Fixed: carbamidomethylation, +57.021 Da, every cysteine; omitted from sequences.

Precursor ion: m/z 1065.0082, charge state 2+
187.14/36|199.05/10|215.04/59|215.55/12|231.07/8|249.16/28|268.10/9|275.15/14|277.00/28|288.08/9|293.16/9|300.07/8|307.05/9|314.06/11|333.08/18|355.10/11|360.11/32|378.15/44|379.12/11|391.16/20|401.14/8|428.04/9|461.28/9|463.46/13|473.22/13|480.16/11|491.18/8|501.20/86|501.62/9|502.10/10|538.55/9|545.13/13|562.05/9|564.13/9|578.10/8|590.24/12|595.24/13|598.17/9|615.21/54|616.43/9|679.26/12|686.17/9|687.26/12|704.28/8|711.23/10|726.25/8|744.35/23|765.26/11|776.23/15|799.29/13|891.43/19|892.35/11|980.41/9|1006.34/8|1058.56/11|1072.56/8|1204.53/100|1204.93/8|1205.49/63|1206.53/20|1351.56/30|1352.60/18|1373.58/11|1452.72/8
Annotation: 187.14 -> a2 | 215.04 -> b2 | 275.15 -> y3 | 360.11 -> b3-H2O | 378.15 -> b3 | 379.12 -> b3 M+1 | 473.22 -> b4-H2O | 491.18 -> b4 | 501.20 -> y5 | 615.21 -> y6 | 726.25 -> y7-H2O | 744.35 -> y7 | 891.43 -> y8 | 892.35 -> y8 M+1 | 1006.34 -> y9 | 1204.53 -> y11 | 1351.56 -> y12 | 1352.60 -> y12 M+1 | 1452.72 -> y13
Top hit: TLYLADTFPTDFENPEGAK
Reliability: highly likely, 95%
Cleavages seen: 12 of 18
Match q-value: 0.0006
Stretches of unproven order: T1-L2, A5-D6, P9-T10, P15-E16, G17-K19

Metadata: Digestion: trypsin. The spectra were recorded with HCD fragmentation. Expect fragment mass errors of up to 0.5 m/z.